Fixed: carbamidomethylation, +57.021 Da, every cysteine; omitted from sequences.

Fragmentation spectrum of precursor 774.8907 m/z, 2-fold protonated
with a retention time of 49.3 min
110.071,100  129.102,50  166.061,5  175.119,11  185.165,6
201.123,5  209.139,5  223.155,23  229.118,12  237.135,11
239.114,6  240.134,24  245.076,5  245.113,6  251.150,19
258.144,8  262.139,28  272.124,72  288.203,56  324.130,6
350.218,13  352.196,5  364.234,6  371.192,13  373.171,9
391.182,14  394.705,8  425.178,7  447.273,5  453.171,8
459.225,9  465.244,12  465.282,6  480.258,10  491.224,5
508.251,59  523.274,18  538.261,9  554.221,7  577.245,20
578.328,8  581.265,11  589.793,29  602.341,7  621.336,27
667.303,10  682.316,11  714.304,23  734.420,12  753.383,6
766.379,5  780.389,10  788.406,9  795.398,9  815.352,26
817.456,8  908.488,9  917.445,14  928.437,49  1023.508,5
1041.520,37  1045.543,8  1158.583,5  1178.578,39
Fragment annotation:
110.07,immonium H
209.14,int VH-CO
223.16,int HI-CO
237.14,int VH
239.11,int TH
240.13,int EK-H2O
245.11,y2-NH3
251.15,int HI
258.14,int EK
262.14,y2
272.12,b2
324.13,int HGE
350.22,int LVH
352.20,int ITH
364.23,int HII
371.19,b3
373.17,y3-H2O
391.18,y3
425.18,int THGE
453.17,int HGEE
465.28,int HIIT
480.26,a4
491.22,b4-NH3
508.25,b4
577.25,y5
589.79,y10++
621.34,b5
714.30,y6
734.42,b6
766.38,precursor-NH3++
815.35,y7
817.46,b7-H2O
928.44,y8
1023.51,y9-H2O
1041.52,y9
1158.58,b10
1178.58,y10
Putative IDs:
  (+43.01)-N(+0.98)LVHIITHGEEKD | near certain, 99%
Mods: carbamylation on the N-terminus and deamidation on N1; Calculated monoisotopic mass: 1547.7580 Da; Error: +5.7 ppm; Matched intensity: 69%; Backbone bonds with an ion: 9 of 12; From protein: Myosin regulatory light chain 2, ventricular/cardiac muscle isoform (MYL2, P10916); Protein's organism: Homo sapiens; Precursor neutral mass: 1547.767 Da; Order taken from the database: N1-L2, G9-E10, K12-D13

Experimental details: Organism(s): Homo sapiens. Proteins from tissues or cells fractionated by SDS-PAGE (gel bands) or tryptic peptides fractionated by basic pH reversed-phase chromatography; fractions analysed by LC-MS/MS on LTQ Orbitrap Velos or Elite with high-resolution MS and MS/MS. Conditions of this sample: clinical group: histologically normal; time: adult; material: heart; extract: basic reversed-phase peptide fractionation; method: basic reversed-phase fractionation, LTQ Orbitrap Velos; fraction: 03. Precursors were fragmented using HCD.